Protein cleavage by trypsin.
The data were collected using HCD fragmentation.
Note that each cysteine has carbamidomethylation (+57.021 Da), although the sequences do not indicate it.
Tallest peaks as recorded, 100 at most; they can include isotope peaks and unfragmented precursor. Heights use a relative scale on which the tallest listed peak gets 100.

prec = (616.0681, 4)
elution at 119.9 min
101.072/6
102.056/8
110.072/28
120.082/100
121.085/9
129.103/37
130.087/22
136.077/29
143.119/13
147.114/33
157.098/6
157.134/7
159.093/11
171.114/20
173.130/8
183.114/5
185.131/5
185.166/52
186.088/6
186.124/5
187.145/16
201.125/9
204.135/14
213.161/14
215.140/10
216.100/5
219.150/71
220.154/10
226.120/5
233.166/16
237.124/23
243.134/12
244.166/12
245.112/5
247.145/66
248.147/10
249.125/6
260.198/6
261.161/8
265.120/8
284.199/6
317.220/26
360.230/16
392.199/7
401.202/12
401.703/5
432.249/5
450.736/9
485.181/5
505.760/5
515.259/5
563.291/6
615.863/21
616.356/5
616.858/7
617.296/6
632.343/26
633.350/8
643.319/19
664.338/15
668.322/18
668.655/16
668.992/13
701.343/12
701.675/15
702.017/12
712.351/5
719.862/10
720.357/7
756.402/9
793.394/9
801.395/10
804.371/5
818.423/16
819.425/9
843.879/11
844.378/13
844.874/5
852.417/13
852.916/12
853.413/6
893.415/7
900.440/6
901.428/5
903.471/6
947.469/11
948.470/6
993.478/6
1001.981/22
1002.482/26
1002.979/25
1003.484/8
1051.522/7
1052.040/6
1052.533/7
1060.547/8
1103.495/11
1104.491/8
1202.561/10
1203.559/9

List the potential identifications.
VFIVGGANPNRSFSDVHTMDLGK
Certainty: very high

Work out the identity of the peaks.
110.072: Imm-H; 120.082: Imm-F; 121.085: Imm-F isotope; 129.103: y1-H2O; 130.087: y1-NH3; 143.119: int LG-CO; 147.114: y1; 157.098: int VG; 171.114: int LG; 185.166: int IV-CO; 186.088: int AN; 186.124: y2-H2O; 204.135: y2; 213.161: int IV; 219.150: a2; 220.154: a2 isotope; 233.166: int FI-CO; 247.145: b2; 248.147: b2 isotope; 261.161: int FI; 317.220: y3; 360.230: b3; 392.199: y7-H2O++; 401.202: y7++; 401.703: y7++ isotope; 432.249: y4; 450.736: y8++; 485.181: int HTMD; 563.291: y5; 664.338: y6; 668.322: y19+++; 668.655: y19+++ isotope; 668.992: y19+++ 2nd isotope; 701.343: y20+++; 701.675: y20+++ isotope; 801.395: y7; 852.417: y15++; 852.916: y15++ isotope; 853.413: y15++ 2nd isotope; 900.440: y16-H2O++; 1001.981: y19++; 1002.482: y19++ isotope; 1002.979: y19++ 2nd isotope; 1003.484: y19++ 3rd isotope; 1051.522: y20++

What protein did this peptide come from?
Rab9 effector protein with kelch motifs (RABEPK, Q7Z6M1), residues 50 to 72.